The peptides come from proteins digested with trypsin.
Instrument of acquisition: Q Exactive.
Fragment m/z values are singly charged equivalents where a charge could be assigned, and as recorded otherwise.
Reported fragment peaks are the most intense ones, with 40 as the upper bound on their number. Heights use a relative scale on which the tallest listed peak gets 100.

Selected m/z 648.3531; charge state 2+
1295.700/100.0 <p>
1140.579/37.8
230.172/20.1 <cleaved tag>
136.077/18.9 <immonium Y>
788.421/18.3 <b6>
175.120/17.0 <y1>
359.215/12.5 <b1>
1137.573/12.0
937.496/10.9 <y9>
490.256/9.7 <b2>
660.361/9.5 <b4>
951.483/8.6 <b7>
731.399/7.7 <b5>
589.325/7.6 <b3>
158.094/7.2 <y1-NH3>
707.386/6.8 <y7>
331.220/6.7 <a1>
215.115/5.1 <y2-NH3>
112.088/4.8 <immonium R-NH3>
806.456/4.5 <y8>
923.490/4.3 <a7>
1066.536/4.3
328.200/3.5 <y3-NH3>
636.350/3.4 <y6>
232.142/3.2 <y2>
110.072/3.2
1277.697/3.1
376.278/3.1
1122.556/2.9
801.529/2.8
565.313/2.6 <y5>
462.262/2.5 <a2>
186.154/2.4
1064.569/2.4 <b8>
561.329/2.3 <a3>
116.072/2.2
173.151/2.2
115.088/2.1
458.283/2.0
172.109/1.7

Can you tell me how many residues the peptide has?
10 residues.

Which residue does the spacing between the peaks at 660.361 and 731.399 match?
The two peaks differ by 71.038; this matches alanine (A), residue mass 71.037.

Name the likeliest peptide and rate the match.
{"(tmt)-EMVAAGYLGR": "very high, 99%"}

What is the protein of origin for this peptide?
3-Hydroxyacyl-CoA dehydrogenase (paaH1, Q0KEY8), residues 264 to 273.

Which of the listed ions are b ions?
b1, b2, b3, b4, b5, b6, b7 and b8.

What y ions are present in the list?
y1, y2, y5, y6, y7, y8 and y9.